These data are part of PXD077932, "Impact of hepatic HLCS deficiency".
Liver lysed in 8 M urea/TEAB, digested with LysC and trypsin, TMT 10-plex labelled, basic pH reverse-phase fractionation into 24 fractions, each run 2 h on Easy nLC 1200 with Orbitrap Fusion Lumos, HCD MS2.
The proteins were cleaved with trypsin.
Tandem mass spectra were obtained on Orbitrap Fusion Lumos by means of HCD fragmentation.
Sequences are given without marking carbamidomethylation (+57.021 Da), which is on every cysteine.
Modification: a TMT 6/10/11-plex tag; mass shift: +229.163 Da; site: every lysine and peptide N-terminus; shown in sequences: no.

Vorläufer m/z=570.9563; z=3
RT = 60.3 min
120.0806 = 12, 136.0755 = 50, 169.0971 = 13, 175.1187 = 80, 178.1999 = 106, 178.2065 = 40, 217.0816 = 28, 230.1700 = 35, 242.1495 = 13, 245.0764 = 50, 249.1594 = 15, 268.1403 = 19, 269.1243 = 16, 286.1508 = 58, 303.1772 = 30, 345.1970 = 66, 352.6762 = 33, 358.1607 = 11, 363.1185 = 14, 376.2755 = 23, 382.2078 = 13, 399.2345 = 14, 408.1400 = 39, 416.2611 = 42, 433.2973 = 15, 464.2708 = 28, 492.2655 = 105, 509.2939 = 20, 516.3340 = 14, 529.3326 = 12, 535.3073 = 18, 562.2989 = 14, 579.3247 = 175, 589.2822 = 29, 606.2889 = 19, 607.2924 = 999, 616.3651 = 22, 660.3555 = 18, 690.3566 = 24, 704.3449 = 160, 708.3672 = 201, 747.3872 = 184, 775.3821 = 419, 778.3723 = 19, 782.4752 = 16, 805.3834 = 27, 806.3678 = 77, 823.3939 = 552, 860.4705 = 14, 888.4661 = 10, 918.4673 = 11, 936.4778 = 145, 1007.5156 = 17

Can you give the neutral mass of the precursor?
It comes to 1709.847 Da, via (m/z − 1.00728) × 3.

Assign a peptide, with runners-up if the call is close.
DFDPAIN[Deamidated]EYLQR (99%)

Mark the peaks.
y1 175.1187, y2 303.1772, y3 416.2611, y4 579.3247, y5 708.3672, y6 823.3939, y7 936.4778, y8 1007.5156, b1 345.1970, b2 492.2655, b3 607.2924, b4 704.3449, b5 775.3821, b6 888.4661, y2-NH3 286.1508, y3-NH3 399.2345, y4-NH3 562.2989, y5-H2O 690.3566, y6-H2O 805.3834, y6-NH3 806.3678, y7-H2O 918.4673, b3-H2O 589.2822, a2 464.2708, a5 747.3872, a6 860.4705, PA internal 169.0971, N[Deamidated]E-CO internal 217.0816, LQ internal 242.1495, N[Deamidated]E internal 245.0764, IN[Deamidated]E internal 358.1607, N[Deamidated]EY internal 408.1400, immonium F 120.0806, immonium Y 136.0755, intact tag 230.1700